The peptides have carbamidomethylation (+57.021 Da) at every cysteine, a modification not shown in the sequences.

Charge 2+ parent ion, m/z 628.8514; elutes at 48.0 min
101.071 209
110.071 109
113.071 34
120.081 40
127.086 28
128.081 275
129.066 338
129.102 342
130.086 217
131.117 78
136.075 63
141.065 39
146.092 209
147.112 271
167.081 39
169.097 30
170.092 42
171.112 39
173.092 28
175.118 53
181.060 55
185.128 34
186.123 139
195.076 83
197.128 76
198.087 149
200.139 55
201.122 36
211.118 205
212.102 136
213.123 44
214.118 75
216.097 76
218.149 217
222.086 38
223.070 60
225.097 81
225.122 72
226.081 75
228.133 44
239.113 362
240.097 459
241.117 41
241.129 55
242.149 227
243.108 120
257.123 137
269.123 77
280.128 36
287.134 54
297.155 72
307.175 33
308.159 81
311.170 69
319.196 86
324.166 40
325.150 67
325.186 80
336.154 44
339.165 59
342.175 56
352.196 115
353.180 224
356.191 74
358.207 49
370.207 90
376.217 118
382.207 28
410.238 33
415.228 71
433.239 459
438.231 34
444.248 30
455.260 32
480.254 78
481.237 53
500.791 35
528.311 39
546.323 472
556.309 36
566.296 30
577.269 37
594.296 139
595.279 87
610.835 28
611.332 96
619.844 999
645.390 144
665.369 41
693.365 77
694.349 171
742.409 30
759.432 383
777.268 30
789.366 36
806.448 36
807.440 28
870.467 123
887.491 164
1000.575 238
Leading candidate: QQLQNVLGGTAK
ID confidence: 0.99
Other contenders: n/a
Modified residues: none; Chemical formula: C53H93N17O18; Mass error: -0.2 ppm; Bond coverage: 10 of 11; Measured neutral mass: 1255.688 Da; Order not shown by the fragments: none
Fragment matches: p-H2O++ (619.844); y6 (546.323); b2-NH3 (240.097); y5 (433.239); y8 (759.432); b2-H2O (239.113); y1-H2O (129.102); y1 (147.112); y10 (1000.575); int. QL (242.149); b3-NH3 (353.180); y1-NH3 (130.086); y2 (218.149); a1 (101.071); b6-NH3 (694.349); y9 (887.491); int. GGT-H2O (198.087); y7 (645.390); int. NV-CO (186.123); b5-H2O (594.296); b2 (257.123); y9-NH3 (870.467); int. QN (243.108); y4 (376.217); b3-H2O (352.196); b3 (370.207); b5-NH3 (595.279); y3 (319.196); b4-H2O (480.254); b6-H2O (693.365); int. GGT (216.097); int. NV (214.118); int. LQN (356.191); y5-H2O (415.228); int. QNV (342.175); y2-H2O (200.139); int. GGTA (287.134); b4-NH3 (481.237); y4-H2O (358.207); int. LGG (228.133); int. LG (171.112); y6-H2O (528.311); y11-NH3++ (556.309); b7-H2O (806.448); y2-NH3 (201.122); y10++ (500.791); int. LQNV (455.260); y9++ (444.248); y8-NH3 (742.409); int. TA (173.092); b7-NH3 (807.440)

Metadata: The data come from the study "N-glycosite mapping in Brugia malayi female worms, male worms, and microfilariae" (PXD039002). Material from Brugia malayi was analysed. Sample conditions: material: microfilariae; time: microfilariae; treatment: PNGase F deglycosylation in 18O water; extract: total tryptic peptides (no enrichment). Protease: trypsin. Acquired on Q Exactive with HCD.